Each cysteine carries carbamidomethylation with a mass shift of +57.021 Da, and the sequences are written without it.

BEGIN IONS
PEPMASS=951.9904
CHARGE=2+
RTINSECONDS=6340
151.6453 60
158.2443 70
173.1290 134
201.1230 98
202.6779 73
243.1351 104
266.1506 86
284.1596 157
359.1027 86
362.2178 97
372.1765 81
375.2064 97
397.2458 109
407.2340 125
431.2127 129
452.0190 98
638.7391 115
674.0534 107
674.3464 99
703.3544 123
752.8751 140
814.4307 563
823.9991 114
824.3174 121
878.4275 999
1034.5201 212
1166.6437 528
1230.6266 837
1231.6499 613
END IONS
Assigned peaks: 878.43 -> y8 | 1230.63 -> y12 | 814.43 -> y8-CH4SO | 1166.64 -> y12-CH4SO | 1034.52 -> y10 | 284.16 -> b3-H2O | 431.21 -> int(TSIE) | 407.23 -> y3 | 397.25 -> b4-H2O | 372.18 -> int(IEE)
Sequence: LTSIEEPVGVPSATDM(+15.99)IK
Estimated confidence: 0.60
Competing matches: none in contention
Measured neutral mass: 1901.966 Da

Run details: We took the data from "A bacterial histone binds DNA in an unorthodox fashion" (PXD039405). Experimental condition: organism: Bdellovibrio bacteriovorus; material: cells; extract: whole cell extract; method: Q Exactive, HCD, 120 min gradient. Peptides were produced with trypsin as the protease. Which fragmentation method? HCD.